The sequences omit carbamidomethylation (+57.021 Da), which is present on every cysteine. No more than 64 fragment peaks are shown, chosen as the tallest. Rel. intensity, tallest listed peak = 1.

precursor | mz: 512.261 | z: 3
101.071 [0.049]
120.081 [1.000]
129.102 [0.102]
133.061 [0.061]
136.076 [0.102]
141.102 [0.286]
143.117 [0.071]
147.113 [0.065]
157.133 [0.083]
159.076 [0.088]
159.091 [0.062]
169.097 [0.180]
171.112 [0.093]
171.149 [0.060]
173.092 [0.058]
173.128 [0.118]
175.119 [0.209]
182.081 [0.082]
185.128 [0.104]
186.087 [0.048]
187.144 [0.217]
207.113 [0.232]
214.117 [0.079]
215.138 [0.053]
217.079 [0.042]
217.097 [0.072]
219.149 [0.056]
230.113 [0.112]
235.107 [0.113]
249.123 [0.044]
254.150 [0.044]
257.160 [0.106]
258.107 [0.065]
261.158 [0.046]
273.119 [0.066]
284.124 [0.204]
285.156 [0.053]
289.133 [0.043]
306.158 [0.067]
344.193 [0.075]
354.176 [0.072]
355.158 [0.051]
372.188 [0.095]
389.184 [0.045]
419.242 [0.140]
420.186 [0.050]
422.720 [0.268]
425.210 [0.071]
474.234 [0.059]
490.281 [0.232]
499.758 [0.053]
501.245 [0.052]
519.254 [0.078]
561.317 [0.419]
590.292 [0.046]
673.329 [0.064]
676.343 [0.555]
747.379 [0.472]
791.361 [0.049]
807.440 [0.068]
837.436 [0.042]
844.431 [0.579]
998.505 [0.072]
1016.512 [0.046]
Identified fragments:
* 120.081 = imm F
* 141.102 = PA-CO internal
* 143.117 = VA-CO internal
* 157.133 = AL-CO internal
* 159.076 = SA internal
* 169.097 = PA internal
* 171.112 = VA internal
* 173.092 = AT internal
* 175.119 = y1+
* 185.128 = AL internal
* 186.087 = AGG internal
* 207.113 = a2+
* 214.117 = GGV internal
* 217.097 = b2-H2O+
* 235.107 = b2+
* 258.107 = ADA internal
* 273.119 = SAGG internal
* 284.124 = PAD internal
* 285.156 = AGGV internal
* 289.133 = y2-NH3+
* 306.158 = y2+
* 355.158 = PADA internal
* 419.242 = y3+
* 420.186 = b5+
* 422.720 = y8++
* 490.281 = y4+
* 499.758 = y10-H2O++
* 501.245 = b6-H2O+
* 519.254 = b6+
* 561.317 = y5+
* 590.292 = b7+
* 673.329 = b8-H2O+
* 676.343 = y6+
* 747.379 = y7+
* 844.431 = y8+
* 998.505 = y10-H2O+
* 1016.512 = y10+
Candidate: FSAGGVATPADAALMR
Assignment confidence: 99%
Molecular formula: C66H107N19O21S
Monoisotopic mass: 1533.7610 Da
Observed mass: 1533.761 Da
Specificity: one end was not made by the enzyme

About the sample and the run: The proteins underwent trypsin digestion. Peptides were fragmented with HCD and the spectra were recorded on Q Exactive HF.